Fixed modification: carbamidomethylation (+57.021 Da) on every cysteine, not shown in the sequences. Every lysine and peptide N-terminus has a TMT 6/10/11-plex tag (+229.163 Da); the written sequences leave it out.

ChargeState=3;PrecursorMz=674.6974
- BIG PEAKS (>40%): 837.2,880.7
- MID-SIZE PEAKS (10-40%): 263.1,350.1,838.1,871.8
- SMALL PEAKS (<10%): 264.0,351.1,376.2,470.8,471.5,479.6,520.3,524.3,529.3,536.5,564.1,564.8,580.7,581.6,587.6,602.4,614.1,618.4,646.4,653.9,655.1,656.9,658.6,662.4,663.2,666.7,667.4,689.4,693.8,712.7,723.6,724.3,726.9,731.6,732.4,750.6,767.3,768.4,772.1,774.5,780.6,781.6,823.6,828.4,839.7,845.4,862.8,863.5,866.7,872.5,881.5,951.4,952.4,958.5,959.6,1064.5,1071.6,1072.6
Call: VGASEATLLNM[+15.9949]LNISPF, 90%
Modifications: oxidation on M11 | Formula: C87[13C]4H149N20[15N]O28S | Share of listed intensity explained: 60% | Cleavages seen: 5 of 16 | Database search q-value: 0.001 | Peptide ends: one end was not made by the enzyme | Residues the ladder does not order: V1-T7, N10-I14, P16-F17
Matched peaks: 837.2 b(14)++, 880.7 b(15)++, 871.8 b(15)-H2O++, 263.1 y(2), 350.1 y(3), 958.5 b(8), 1071.6 b(9), 951.4 y(8), 1072.6 b(9) M+1, 845.4 b(7), 959.6 b(8) M+1, 952.4 y(8) M+1, 351.1 y(3) M+1, 1064.5 y(9)

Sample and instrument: Origin (species): Homo sapiens. The sample: fraction: 18. The proteins underwent trypsin digestion. Note that the data were acquired on Orbitrap Fusion Lumos with CID fragmentation. Fragment masses are of low resolution, good to about 0.5 m/z.